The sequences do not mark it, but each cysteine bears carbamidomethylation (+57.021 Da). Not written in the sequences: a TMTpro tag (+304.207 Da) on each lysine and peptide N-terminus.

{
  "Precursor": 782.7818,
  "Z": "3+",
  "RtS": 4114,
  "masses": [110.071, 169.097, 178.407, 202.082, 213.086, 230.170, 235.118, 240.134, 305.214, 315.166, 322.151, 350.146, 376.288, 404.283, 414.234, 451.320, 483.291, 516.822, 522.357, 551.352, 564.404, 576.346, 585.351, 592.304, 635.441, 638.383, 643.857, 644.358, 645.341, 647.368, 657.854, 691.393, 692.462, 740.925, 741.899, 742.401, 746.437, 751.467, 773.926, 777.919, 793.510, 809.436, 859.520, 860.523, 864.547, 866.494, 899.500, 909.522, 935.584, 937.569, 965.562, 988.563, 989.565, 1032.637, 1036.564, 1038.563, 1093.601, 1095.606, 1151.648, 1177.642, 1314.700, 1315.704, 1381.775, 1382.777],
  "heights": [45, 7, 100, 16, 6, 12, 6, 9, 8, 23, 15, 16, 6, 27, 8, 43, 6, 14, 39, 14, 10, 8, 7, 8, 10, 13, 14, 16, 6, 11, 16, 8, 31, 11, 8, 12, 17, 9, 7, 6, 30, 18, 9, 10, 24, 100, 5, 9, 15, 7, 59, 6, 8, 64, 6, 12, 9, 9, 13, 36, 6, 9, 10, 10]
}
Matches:
- VFSLDVPDHPAATGLAK | 99%
PTMs: only the fixed ones
Theoretical neutral mass: 2345.3240 Da
Intensity explained: 66%
Bond coverage: 15 of 16
Source protein: Protein phosphatase 1 regulatory subunit 29 (ELFN2, Q5R3F8)
Protein positions: 642-658
Protein's organism: Homo sapiens
Precursor neutral mass: 2345.324 Da
Residues whose order the peaks leave open: P7-D8
Peak labels: 110.071 -> immonium H, 169.097 -> int(PA), 213.086 -> int(PD), 235.118 -> int(HP), 240.134 -> int(PAA), 305.214 -> cleaved tag, 350.146 -> int(PDH), 376.288 -> a1, 404.283 -> b1, 451.320 -> y1, 516.822 -> y8++, 522.357 -> y2, 551.352 -> b2, 576.346 -> y9-H2O++, 585.351 -> y9++, 635.441 -> y3, 638.383 -> b3, 657.854 -> b9++, 691.393 -> y11++, 692.462 -> y4, 740.925 -> y12++, 741.899 -> b11++, 742.401 -> b11++ isotope, 751.467 -> b4, 793.510 -> y5, 864.547 -> y6, 866.494 -> b5, 935.584 -> y7, 937.569 -> a6, 965.562 -> b6, 1032.637 -> y8, 1177.642 -> b8, 1314.700 -> b9, 1315.704 -> b9 isotope, 1381.775 -> y11, 1382.777 -> y11 isotope

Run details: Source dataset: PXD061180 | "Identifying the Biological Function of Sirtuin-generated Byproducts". Sample: Homo sapiens. Conditions of this sample: strain: HCT116; material: cell lysate; extract: soluble fraction after 48-58 °C heat gradient; multiplexed treatments: water control, O-acetyl-ADP-ribose, ADP-ribose, nicotinamide, NAD, AMP (1 mM each). The protease used was trypsin. Acquisition details: instrument Orbitrap Fusion Lumos, fragmentation HCD.